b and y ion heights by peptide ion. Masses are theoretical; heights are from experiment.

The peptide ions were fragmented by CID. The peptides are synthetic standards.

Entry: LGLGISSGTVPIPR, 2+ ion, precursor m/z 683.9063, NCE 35
272.172(17) = y_2
284.197(2) = b_3
341.218(11) = b_4
370.227(1) = y_7²⁺
385.256(2) = y_3
413.743(1) = y_8²⁺
454.302(17) = b_5
457.259(1) = y_9²⁺
482.309(84) = y_4
513.801(9) = y_10²⁺
541.334(9) = b_6
542.311(10) = y_11²⁺
581.377(16) = y_5
598.854(12) = y_12²⁺
627.364(6) = y_13²⁺
628.366(10) = b_7
739.446(31) = y_7
786.436(4) = b_9
826.478(67) = y_8
885.504(26) = b_10
913.510(100) = y_9
982.557(1) = b_11
1026.594(9) = y_10
1083.616(12) = y_11
1095.641(17) = b_12
1192.694(1) = b_13
1196.700(1) = y_12
1253.721(1) = y_13

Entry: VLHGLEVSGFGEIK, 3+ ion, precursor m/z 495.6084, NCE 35
147.113(2) = y_1
195.123(1) = y_3²⁺
213.160(1) = b_2
260.197(14) = y_2
297.168(13) = y_5²⁺
325.679(21) = y_6²⁺
350.219(1) = b_3
369.195(87) = y_7²⁺
374.721(44) = b_7²⁺
389.239(3) = y_3
407.240(1) = b_4
418.729(91) = y_8²⁺
446.261(74) = y_4
446.748(74) = b_9²⁺
520.282(22) = b_10²⁺
520.324(22) = b_5
539.793(1) = y_10²⁺
548.793(4) = b_11²⁺
568.303(1) = y_11²⁺
593.329(50) = y_5
613.314(17) = b_12²⁺
636.833(3) = y_12²⁺
649.367(53) = b_6
650.351(100) = y_6
669.856(5) = b_13²⁺
693.375(1) = y_13²⁺
737.383(74) = y_7
748.435(51) = b_7
835.467(10) = b_8
836.451(9) = y_8
892.489(7) = b_9
1039.557(1) = b_10
1078.578(1) = y_10
1225.621(1) = b_12

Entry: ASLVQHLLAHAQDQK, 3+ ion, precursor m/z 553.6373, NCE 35
159.076(1) = b_2
272.160(2) = b_3
275.171(13) = y_2
363.680(3) = y_6²⁺
371.229(2) = b_4
375.219(1) = b_7²⁺
390.198(1) = y_3
399.199(2) = y_7²⁺
431.761(1) = b_8²⁺
455.741(3) = y_8²⁺
467.279(1) = b_9²⁺
499.287(1) = b_5
512.283(3) = y_9²⁺
518.257(2) = y_4
535.809(6) = b_10²⁺
571.327(3) = b_11²⁺
580.812(9) = y_10²⁺
589.294(4) = y_5
635.357(5) = b_12²⁺
636.346(13) = b_6
644.841(12) = y_11²⁺
692.870(100) = b_13²⁺
694.376(18) = y_12²⁺
726.353(2) = y_6
749.430(2) = b_7
750.918(14) = y_13²⁺
756.900(5) = b_14²⁺
794.434(2) = y_14²⁺
797.390(1) = y_7
862.515(2) = b_8
910.474(1) = y_8
933.552(2) = b_9
1023.558(1) = y_9
1070.611(1) = b_10
1141.648(1) = b_11
1160.617(1) = y_10
1269.706(1) = b_12

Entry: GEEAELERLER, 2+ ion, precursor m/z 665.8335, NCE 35
187.071(1) = b_2
304.162(3) = y_2
316.114(5) = b_3
387.151(3) = b_4
408.240(27) = y_6²⁺
417.246(15) = y_3
457.714(2) = b_8²⁺
472.762(3) = y_7²⁺
508.280(63) = y_8²⁺
514.256(2) = b_9²⁺
516.194(4) = b_5
572.801(100) = y_9²⁺
573.347(100) = y_4
578.778(1) = b_10²⁺
629.278(4) = b_6
637.323(3) = y_10²⁺
702.389(2) = y_5
758.320(4) = b_7
815.473(4) = y_6
914.421(9) = b_8
944.516(2) = y_7
1015.553(1) = y_8
1027.505(7) = b_9
1144.596(1) = y_9
1156.548(54) = b_10

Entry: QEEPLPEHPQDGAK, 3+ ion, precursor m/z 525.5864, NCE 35
147.113(1) = y_1
218.150(1) = y_2
258.108(3) = b_2
275.171(14) = y_3
308.158(3) = y_6²⁺
376.688(10) = y_7²⁺
387.151(3) = b_3
390.198(1) = y_4
441.209(2) = y_8²⁺
480.725(3) = b_8²⁺
484.204(1) = b_4
489.736(100) = y_9²⁺
518.257(2) = y_5
529.251(1) = b_9²⁺
546.278(10) = y_10²⁺
593.280(1) = b_10²⁺
594.804(72) = y_11²⁺
597.288(2) = b_5
615.310(23) = y_6
650.794(27) = b_11²⁺
659.325(16) = y_12²⁺
679.305(1) = b_12²⁺
694.341(1) = b_6
714.823(5) = b_13²⁺
723.847(1) = y_13²⁺
752.369(3) = y_7
823.383(1) = b_7
881.411(1) = y_8
960.442(1) = b_8
978.464(3) = y_9

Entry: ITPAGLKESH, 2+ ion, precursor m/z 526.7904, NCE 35
156.077(1) = y_1
215.139(4) = b_2
243.109(3) = y_2
307.169(1) = y_5²⁺
312.192(1) = b_3
335.680(1) = y_6²⁺
341.218(1) = b_7²⁺
371.198(1) = y_7²⁺
372.151(1) = y_3
383.229(1) = b_4
405.740(1) = b_8²⁺
419.725(100) = y_8²⁺
440.250(1) = b_5
449.256(1) = b_9²⁺
470.248(8) = y_9²⁺
500.246(2) = y_4
553.334(1) = b_6
613.330(1) = y_5
670.352(6) = y_6
681.429(1) = b_7
741.389(2) = y_7
810.472(3) = b_8
838.442(23) = y_8
897.504(2) = b_9
939.489(1) = y_9

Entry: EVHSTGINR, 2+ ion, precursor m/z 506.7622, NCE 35
175.119(32) = y_1
227.108(1) = b_4²⁺
229.118(2) = b_2
230.137(1) = y_4²⁺
289.162(61) = y_2
306.143(2) = b_6²⁺
324.177(1) = y_6²⁺
362.685(1) = b_7²⁺
366.177(94) = b_3
392.707(22) = y_7²⁺
402.246(100) = y_3
419.706(2) = b_8²⁺
442.241(10) = y_8²⁺
453.209(3) = b_4
459.267(2) = y_4
554.257(2) = b_5
560.315(1) = y_5
611.278(10) = b_6
647.347(9) = y_6
724.362(9) = b_7
784.406(4) = y_7
838.405(13) = b_8
883.474(1) = y_8

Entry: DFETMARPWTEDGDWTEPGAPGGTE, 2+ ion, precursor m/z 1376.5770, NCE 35
460.204(43) = y_5
493.193(1) = b_4
531.241(3) = y_6
588.262(1) = y_7
624.233(1) = b_5
685.315(100) = y_8
695.271(1) = b_6
740.314(1) = b_12²⁺
814.358(8) = y_9
826.338(1) = b_14²⁺
851.372(16) = b_7
915.405(4) = y_10
919.378(1) = b_15²⁺
948.424(1) = b_8
1029.445(1) = y_19²⁺
1034.423(1) = b_17²⁺
1064.964(1) = y_20²⁺
1101.485(5) = y_11
1111.460(1) = b_19²⁺
1130.484(1) = y_21²⁺
1134.504(5) = b_9
1146.979(1) = b_20²⁺
1216.512(1) = y_12
1235.551(3) = b_10
1245.529(1) = y_23²⁺
1252.527(1) = b_23²⁺
1273.533(3) = y_13
1364.594(2) = b_11
1388.560(1) = y_14
1479.621(5) = b_12
1517.603(2) = y_15
1536.642(1) = b_13
1618.650(2) = y_16
1651.669(4) = b_14
1804.730(1) = y_17
1837.749(4) = b_15
1901.782(5) = y_18
1938.796(4) = b_16